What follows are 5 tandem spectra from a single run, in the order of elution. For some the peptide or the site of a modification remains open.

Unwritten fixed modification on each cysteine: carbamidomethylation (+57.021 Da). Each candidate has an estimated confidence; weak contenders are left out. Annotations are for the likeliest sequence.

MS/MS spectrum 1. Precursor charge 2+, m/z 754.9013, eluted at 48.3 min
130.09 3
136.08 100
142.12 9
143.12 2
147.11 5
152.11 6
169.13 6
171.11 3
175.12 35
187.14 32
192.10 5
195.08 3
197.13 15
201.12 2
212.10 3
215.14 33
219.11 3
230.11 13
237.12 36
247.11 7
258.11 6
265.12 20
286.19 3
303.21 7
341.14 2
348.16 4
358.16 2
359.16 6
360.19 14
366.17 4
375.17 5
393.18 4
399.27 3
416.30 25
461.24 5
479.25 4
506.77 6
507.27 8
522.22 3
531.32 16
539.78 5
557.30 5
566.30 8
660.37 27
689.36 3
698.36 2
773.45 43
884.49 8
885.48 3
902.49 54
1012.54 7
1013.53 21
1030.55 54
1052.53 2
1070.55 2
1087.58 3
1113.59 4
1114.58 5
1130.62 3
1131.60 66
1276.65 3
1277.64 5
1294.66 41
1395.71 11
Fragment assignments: y1 +R = 175.12, y2 +K = 303.21, y3 +L = 416.30, y4 +D = 531.32, y5 +E = 660.37, y6 +L = 773.45, y7 +Q[Deamidated] = 902.49, y8 +Q = 1030.55, y9 +T = 1131.60, y9²⁺ = 566.30, y10 +Y = 1294.66, y11 +T = 1395.71, y11²⁺ = 698.36, b2 +LT = 215.14, b4 +YT = 479.25, y2-NH3 = 286.19, y3-NH3 = 399.27, y7-H2O = 884.49, y8-H2O = 1012.54, y8-NH3 = 1013.53, y8-H2O²⁺ = 506.77, y8-NH3²⁺ = 507.27, y9-H2O = 1113.59, y9-NH3 = 1114.58, y9-H2O²⁺ = 557.30, y10-H2O = 1276.65, y10-NH3 = 1277.64, y11-H2O²⁺ = 689.36, b2-H2O = 197.13, b3-H2O = 360.19, b4-H2O = 461.24, a2 = 187.14, int(TQ-H2O) = 212.10, int(TQ) = 230.11, int(TY-CO) = 237.12, int(TY-H2O) = 247.11, int(QQ[Deamidated]) = 258.11, int(TY) = 265.12, int(TQQ[Deamidated]-H2O) = 341.14, int(TYT-H2O) = 348.16, int(LED) = 358.16, int(TQQ[Deamidated]) = 359.16, int(TYT) = 366.17, int(YTQ-H2O) = 375.17, int(YTQ) = 393.18, int(YTQQ[Deamidated]) = 522.22, imm. Y = 136.08
Proposed peptide: LTYTQQ[Deamidated]LEDLKR, probability 99%
Chemical formula: C66H109N17O23; Precursor mass error: -0.1 ppm; Observed mass: 1507.788 Da

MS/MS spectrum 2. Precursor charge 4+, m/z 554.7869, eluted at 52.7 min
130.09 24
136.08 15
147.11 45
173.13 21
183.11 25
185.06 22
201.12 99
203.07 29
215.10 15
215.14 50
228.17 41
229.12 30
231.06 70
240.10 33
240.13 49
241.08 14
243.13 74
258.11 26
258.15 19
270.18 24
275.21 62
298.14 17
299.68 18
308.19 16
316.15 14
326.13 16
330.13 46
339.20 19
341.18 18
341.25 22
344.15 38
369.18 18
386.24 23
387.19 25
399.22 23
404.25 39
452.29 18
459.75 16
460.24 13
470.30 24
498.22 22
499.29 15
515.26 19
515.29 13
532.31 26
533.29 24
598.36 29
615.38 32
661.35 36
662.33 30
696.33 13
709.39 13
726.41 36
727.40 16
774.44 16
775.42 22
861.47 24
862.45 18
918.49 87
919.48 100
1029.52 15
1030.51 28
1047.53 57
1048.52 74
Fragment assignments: y1 +K = 147.11, y2 +K = 275.21, y3 +E = 404.25, y4 +Q[Deamidated] = 533.29, y5 +E = 662.33, y6 +L = 775.42, y7 +S = 862.45, y8 +G = 919.48, y8²⁺ = 460.24, y9 +E = 1048.52, y12²⁺ +DDL = 696.33, b2 +VK = 228.17, b3 +L = 341.25, b4 +E = 470.30, b5 +Q = 598.36, b5²⁺ = 299.68, b6 +Q = 726.41, y1-NH3 = 130.09, y3-H2O = 386.24, y4-H2O²⁺ = 258.15, y9-H2O = 1030.51, b4-H2O = 452.29, b6-NH3 = 709.39, int(VDD) = 330.13, int(DDL) = 344.15, int(Q[Deamidated]EK-H2O) = 369.18, int(Q[Deamidated]EK) = 387.19, int(KLEQ) = 499.29
Proposed peptide: VKLEQQVDDLEGSLEQ[Deamidated]EKK, probability 80% or VKLEQQ[Deamidated]VDDLEGSLEQEKK, probability 15%
Localization is not certain.
Observed mass: 2215.118 Da

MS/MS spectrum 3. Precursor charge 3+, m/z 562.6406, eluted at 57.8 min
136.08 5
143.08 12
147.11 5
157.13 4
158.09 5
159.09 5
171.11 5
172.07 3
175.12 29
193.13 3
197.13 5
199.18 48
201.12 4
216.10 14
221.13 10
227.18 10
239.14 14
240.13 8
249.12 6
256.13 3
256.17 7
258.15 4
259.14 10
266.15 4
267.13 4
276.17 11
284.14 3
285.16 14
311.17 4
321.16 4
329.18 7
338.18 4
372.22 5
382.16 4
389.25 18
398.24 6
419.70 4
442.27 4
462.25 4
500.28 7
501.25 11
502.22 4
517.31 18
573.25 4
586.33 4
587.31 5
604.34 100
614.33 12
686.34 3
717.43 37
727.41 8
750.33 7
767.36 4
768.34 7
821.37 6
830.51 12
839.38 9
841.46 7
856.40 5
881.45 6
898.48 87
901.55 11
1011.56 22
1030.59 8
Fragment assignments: y1 +R = 175.12, y2 +T = 276.17, y3 +L = 389.25, y4 +Q = 517.31, y5 +S = 604.34, y6 +I = 717.43, y7 +L = 830.51, y8 +A = 901.55, y9 +E = 1030.59, b7 = 856.40, y1-NH3 = 158.09, y2-NH3 = 259.14, y3-NH3 = 372.22, y4-NH3 = 500.28, y5-H2O = 586.33, y5-NH3 = 587.31, b2-H2O = 266.15, b2-NH3 = 267.13, b3-NH3 = 382.16, b6-H2O = 767.36, b6-NH3 = 768.34, b7-NH3 = 839.38, b7-H2O²⁺ = 419.70, a1 = 143.08, a2 = 256.17, int(LI-CO) = 199.18, int(IS) = 201.12, int(SQ) = 216.10, int(LI) = 227.18, int(EK-H2O) = 240.13, int(EK) = 258.15, int(KEA-H2O) = 311.17, int(KEA) = 329.18, int(KEAL) = 442.27, int(DEKE) = 502.22
Proposed peptide: [Acetyl]-QLDEKEALISQLTR, probability 99%
Chemical formula: C72H124N20O26; Precursor mass error: +0.2 ppm; Observed mass: 1684.900 Da

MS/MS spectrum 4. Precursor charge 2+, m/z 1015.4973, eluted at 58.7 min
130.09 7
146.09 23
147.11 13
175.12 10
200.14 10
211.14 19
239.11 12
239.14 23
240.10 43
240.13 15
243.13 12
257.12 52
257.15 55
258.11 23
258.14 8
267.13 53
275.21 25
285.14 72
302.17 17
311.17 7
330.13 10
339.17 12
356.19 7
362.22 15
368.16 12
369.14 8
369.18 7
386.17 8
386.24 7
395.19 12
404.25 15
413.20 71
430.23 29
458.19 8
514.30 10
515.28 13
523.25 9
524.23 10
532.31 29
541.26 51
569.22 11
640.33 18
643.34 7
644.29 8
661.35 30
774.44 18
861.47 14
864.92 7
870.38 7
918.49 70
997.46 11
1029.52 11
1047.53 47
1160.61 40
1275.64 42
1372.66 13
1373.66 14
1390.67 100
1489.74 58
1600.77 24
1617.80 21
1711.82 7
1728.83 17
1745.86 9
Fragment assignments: y1 +K = 147.11, y2 +K = 275.21, y3 +E = 404.25, y4 +Q = 532.31, y5 +E = 661.35, y6 +L = 774.44, y7 +S = 861.47, y8 +G = 918.49, y9 +E = 1047.53, y10 +L = 1160.61, y11 +D = 1275.64, y12 +D = 1390.67, y13 +V = 1489.74, y14 +Q = 1617.80, y15 +Q = 1745.86, b2 +[Acetyl]-LE = 285.14, b3 +Q = 413.20, b4 +Q = 541.26, b5 +V = 640.33, b7 +DD = 870.38, y1-NH3 = 130.09, y3-H2O = 386.24, y4-H2O = 514.30, y4-NH3 = 515.28, y5-H2O = 643.34, y9-H2O = 1029.52, y12-H2O = 1372.66, y12-NH3 = 1373.66, y14-NH3 = 1600.77, y15-NH3 = 1728.83, y15-NH3²⁺ = 864.92, b2-H2O = 267.13, b3-H2O = 395.19, b4-H2O = 523.25, b4-NH3 = 524.23, a2 = 257.15, int(EQ-H2O) = 240.10, int(EK-H2O) = 240.13, int(LE) = 243.13, int(QQ) = 257.12, int(EQ) = 258.11, int(EK) = 258.14, int(VDD) = 330.13, int(QQV) = 356.19, int(EQQ-H2O) = 368.16, int(EQQ) = 386.17, int(QVDD) = 458.19
Proposed peptide: [Acetyl]-LEQQVDDLEGSLEQEKK, probability 99%
Chemical formula: C85H140N22O35; Precursor mass error: -2.5 ppm; Observed mass: 2028.980 Da

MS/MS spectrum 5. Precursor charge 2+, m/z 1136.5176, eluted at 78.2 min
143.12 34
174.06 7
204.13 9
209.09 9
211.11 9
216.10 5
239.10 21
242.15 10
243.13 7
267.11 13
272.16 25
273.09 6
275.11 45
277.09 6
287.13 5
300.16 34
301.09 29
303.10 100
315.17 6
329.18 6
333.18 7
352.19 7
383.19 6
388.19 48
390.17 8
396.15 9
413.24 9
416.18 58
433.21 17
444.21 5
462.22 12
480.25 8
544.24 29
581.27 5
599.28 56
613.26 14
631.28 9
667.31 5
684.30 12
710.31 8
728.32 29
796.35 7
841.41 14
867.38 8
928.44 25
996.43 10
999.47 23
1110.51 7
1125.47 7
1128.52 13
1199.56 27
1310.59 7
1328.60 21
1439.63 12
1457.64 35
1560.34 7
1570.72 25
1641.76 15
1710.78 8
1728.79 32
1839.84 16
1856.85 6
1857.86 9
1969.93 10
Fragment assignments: y2 +GK = 204.13, y3 +E = 333.18, y4 +E = 462.22, y5 +H = 599.28, y6 +E = 728.32, y7 +L = 841.41, y8 +S = 928.44, y9 +A = 999.47, y10 +E = 1128.52, y11 +A = 1199.56, y12 +E = 1328.60, y13 +E = 1457.64, y14 +L = 1570.72, y15 +A = 1641.76, y16 +S = 1728.79, y17 +Q = 1856.85, y18 +L = 1969.93, b1 +[Acetyl]-M = 174.06, b2 +E = 303.10, b3 +L = 416.18, b4 +Q = 544.24, b5 +S = 631.28, y3-H2O = 315.17, y4-H2O = 444.21, y5-H2O = 581.27, y6-H2O = 710.31, y10-H2O = 1110.51, y12-H2O = 1310.59, y13-H2O = 1439.63, y16-H2O = 1710.78, y17-NH3 = 1839.84, b5-H2O = 613.26, b6-H2O = 684.30, a2 = 275.11, a3 = 388.19, int(QS) = 216.10, int(LQ) = 242.15, int(EL) = 243.13, int(EH) = 267.11, int(SAL) = 272.16, int(QSA) = 287.13, int(LQS) = 329.18, int(EHE) = 396.15, y17 M+1 = 1857.86
Proposed peptide: [Acetyl]-MELQSALEEAEASLEHEEGK, probability 99%
Chemical formula: C94H150N24O39S; Precursor mass error: -0.3 ppm; Observed mass: 2271.021 Da

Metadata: Taxon: Homo sapiens. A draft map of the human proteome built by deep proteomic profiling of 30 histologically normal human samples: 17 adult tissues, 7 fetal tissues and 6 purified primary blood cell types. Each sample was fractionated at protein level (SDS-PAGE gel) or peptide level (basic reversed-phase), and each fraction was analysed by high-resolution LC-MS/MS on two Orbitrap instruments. Sample conditions: clinical group: histologically normal; time: fetal; material: heart; extract: SDS-PAGE gel protein fractionation; method: gel fractionation, LTQ Orbitrap Velos; fraction: 06. Digestion of the proteins employed trypsin. Peptide fragmentation: HCD.